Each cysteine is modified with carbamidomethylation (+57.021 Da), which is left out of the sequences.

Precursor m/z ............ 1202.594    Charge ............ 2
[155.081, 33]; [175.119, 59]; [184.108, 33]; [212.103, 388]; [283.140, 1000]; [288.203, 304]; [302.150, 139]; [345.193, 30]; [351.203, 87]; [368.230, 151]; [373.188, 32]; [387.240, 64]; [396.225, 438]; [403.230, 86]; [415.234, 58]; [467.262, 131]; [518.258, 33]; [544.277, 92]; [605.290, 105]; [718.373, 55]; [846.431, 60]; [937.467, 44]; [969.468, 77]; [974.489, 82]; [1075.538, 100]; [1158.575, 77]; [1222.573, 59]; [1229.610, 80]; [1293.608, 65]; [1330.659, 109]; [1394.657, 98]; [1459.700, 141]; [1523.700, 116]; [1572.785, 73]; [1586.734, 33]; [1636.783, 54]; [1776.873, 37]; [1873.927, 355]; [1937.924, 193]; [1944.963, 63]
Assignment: (+26)-ANAIAPGFIETAM(ox)TQQLSDDIR (confidence 0.90)
Modified residues: an acetaldehyde adduct on the N-terminus and oxidation on M13
Explained intensity: 96%
Bonds covered: 18 of 21
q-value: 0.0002
Source protein: 3-oxoacyl-[acyl-carrier-protein] reductase (fabG, A0A0H5BA35)
Annotated peaks: internal PG at 155.08, y1 at 175.12, a2 at 184.11, b2 at 212.10, b3 at 283.14, y2 at 288.20, internal PGF at 302.15, a4 at 368.23, internal APGF at 373.19, b4 at 396.23, y3 at 403.23, internal PGFI at 415.23, b5 at 467.26, y4 at 518.26, internal PGFIE at 544.28, y5 at 605.29, y6 at 718.37, y7 at 846.43, y17-CH4SO^2 at 937.47, y17^2 at 969.47, y8 at 974.49, y9 at 1075.54, y10-CH4SO at 1158.58, y10 at 1222.57, y11-CH4SO at 1229.61, y11 at 1293.61, y12-CH4SO at 1330.66, y12 at 1394.66, y13-CH4SO at 1459.70, y13 at 1523.70, y14-CH4SO at 1572.79, y14 at 1636.78, y16-CH4SO at 1776.87, y17-CH4SO at 1873.93, y17 at 1937.92, y18-CH4SO at 1944.96

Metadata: This one is from Prevotella intermedia ATCC 25611 = DSM 20706. Sample details: strain: ATCC 25611. The sample was digested using trypsin. Mass spectrometer: Orbitrap Fusion Lumos. Fragmentation method: HCD.